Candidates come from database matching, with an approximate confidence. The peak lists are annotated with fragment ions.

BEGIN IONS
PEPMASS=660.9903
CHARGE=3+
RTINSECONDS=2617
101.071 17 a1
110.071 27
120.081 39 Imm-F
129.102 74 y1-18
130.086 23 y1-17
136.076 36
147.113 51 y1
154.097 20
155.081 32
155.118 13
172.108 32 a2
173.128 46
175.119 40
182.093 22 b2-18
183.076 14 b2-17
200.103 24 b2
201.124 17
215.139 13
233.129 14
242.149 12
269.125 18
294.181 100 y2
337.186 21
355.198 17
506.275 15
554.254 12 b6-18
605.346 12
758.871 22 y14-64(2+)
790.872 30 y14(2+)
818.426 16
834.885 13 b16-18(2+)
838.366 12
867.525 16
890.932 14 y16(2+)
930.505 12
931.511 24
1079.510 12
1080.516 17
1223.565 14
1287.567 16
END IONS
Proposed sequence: QATVGDVNTDRPGM[Oxidation]LDFK isolated at M+1
Confidence in the match: uncertain, 55%
Neutral mass: 1979.949 Da (M+1 peak)

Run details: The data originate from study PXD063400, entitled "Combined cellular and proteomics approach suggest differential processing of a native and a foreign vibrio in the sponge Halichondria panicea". The sample: organism: Halichondria panicea; material: dissociated sponge cells. Protease used: trypsin. Fragmentation by HCD; spectra measured on Q Exactive Plus.